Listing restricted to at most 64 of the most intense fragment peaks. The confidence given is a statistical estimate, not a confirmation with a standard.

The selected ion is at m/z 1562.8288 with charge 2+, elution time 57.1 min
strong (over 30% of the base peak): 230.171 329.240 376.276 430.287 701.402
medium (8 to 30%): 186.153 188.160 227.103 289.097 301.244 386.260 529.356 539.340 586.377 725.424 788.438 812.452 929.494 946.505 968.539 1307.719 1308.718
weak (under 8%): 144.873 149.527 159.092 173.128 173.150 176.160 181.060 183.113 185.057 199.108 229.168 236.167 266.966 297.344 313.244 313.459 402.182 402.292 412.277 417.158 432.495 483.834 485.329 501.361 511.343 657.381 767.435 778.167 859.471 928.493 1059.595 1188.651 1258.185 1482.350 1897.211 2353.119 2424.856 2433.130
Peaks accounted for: 376.28 (y1); 539.34 (y2); 725.42 (y3); 812.45 (y4); 968.54 (y6); 1307.72 (y9); 329.24 (b1); 430.29 (b2); 529.36 (b3); 586.38 (b4); 701.40 (b5); 788.44 (b6); 859.47 (b7); 946.51 (b8); 1059.60 (b9); 412.28 (b2-18); 511.34 (b3-18); 928.49 (b8-18); 301.24 (a1); 402.29 (a2); 501.36 (a3); 199.11 (internal TP); 227.10 (internal PE); 289.10 (internal QC(+57.02)); 402.18 (internal LQC(+57.02)); 417.16 (internal QC(+57.02)Q); 159.09 (immonium W); 230.17 (intact tag); 1308.72 (y9+i)
Interpretation: (+229.16)-VTVGDSASLQC(+57.02)QLAGTPEIGVSWYK(+229.16), high, 99%
PTMs: a TMT 6/10/11-plex tag on the N-terminus, carbamidomethylation on C11 and a TMT 6/10/11-plex tag on K25 | Formula: C133[13C]8H224N32[15N]2O43S | Explained intensity: 81% | Bonds covered: 15 of 24 | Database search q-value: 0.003 | From protein: Titin (Ttn, A2ASS6) | Protein's organism: Mus musculus | Neutral mass: 3123.643 Da | Residues whose order the peaks leave open: Q10-T16, P17-I19, G20-V21

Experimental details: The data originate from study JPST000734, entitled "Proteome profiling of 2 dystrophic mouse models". The sample was prepared from Mus musculus. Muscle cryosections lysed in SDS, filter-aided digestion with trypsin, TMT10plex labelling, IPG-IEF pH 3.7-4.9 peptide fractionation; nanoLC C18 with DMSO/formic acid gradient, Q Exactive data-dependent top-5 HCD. The sample: strain: C57BL/6 background; material: tibialis anterior muscle; health: mixed: healthy and Duchenne muscular dystrophy models; multiplexed genotypes: wild type, mdx, mdx52 (3 mice each); fraction: IEF fraction 36. The proteins were cleaved with trypsin. Instrument = Q Exactive; fragmentation = HCD.